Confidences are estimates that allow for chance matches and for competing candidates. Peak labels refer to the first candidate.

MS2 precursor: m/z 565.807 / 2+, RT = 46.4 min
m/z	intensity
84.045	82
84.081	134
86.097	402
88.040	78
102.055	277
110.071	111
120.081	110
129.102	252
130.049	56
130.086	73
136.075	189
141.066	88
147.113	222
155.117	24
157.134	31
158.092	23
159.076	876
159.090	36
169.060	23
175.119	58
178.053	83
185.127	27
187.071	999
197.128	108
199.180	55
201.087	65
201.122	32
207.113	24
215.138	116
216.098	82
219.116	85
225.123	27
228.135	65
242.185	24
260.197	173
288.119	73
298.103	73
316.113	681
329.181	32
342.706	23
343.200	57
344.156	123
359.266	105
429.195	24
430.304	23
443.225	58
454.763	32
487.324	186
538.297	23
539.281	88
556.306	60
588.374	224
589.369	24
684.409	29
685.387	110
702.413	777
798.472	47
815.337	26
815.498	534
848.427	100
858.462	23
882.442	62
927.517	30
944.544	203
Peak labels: y1 at 147.113, y2 at 260.197, y3 at 359.266, y4 at 430.304, y5 at 487.324, y6 at 588.374, y7 at 702.413, y8 at 815.498, y9 at 944.544, b2 at 187.071, b3 at 316.113, b4 at 429.195, y1-H2O at 129.102, y1-NH3 at 130.086, y2-H2O at 242.185, y7-H2O at 684.409, y7-NH3 at 685.387, y7-H2O++ at 342.706, y7-NH3++ at 343.200, y8-NH3 at 798.472, y9-NH3 at 927.517, b2-H2O at 169.060, b3-H2O at 298.103, a1 at 88.040, a2 at 159.076, a3 at 288.119, int. AE at 201.087, int. NT at 216.098, int. IN at 228.135, int. INT at 329.181, int. NTGA at 344.156, imm(E-H2O) at 84.045, imm(K-NH3) at 84.081, imm(L/I) at 86.097, imm(E) at 102.055
ID: DAEINTGAVLK (prob. 99%)
Elemental formula: C48H83N13O18; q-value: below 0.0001; Protein: Eukaryotic translation initiation factor 3 subunit C (A0A7M7QF20); Measured neutral mass: 1129.599 Da; Order taken from the database: D1-A2

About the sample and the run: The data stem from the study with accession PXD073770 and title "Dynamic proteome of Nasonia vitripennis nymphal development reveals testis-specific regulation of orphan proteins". Species of origin: Nasonia vitripennis. Enzyme used for proteolysis: trypsin. The instrument used was Q Exactive HF.